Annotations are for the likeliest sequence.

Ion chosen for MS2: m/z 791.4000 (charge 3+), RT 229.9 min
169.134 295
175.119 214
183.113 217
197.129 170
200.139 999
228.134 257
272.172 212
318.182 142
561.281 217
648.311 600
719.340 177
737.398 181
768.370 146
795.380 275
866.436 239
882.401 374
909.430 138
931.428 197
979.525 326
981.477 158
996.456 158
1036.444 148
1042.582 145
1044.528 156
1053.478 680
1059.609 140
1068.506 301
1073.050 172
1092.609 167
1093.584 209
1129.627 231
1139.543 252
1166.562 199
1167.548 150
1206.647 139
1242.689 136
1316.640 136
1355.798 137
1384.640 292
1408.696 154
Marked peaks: 200.139 is a_2; 1053.478 is y_10; 648.311 is y_6; 795.380 is y_7; 228.134 is b_2; 561.281 is y_5; 175.119 is y_1; 272.172 is y_2; 1166.562 is y_11; 737.398 is int PFLEHL; 1073.050 is y_19^2; 996.456 is y_9; 1408.696 is y_13; 1036.444 is y_10-17; 1206.647 is b_10; 909.430 is y_8
Call: NLPFLEHLELIGSNFSSAMPR
How sure: fairly confident, 90%
Other candidates: none found
Elemental formula: C107H166N28O31S
Calculated monoisotopic mass: 2371.1995 Da
Mass error: -9.0 ppm
From protein: F-box/LRR-repeat protein 18 (FBXL18, Q96ME1)
Position in protein: 481-501
Residues whose order the peaks leave open: N1-L2, P3-L8, E9-L10, S17-M19

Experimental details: Material from Homo sapiens was analysed. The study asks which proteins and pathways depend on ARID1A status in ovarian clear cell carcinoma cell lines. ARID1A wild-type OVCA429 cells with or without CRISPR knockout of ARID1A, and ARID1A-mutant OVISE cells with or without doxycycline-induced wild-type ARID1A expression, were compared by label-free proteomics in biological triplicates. The protease here was trypsin. Fragment ions were generated by HCD.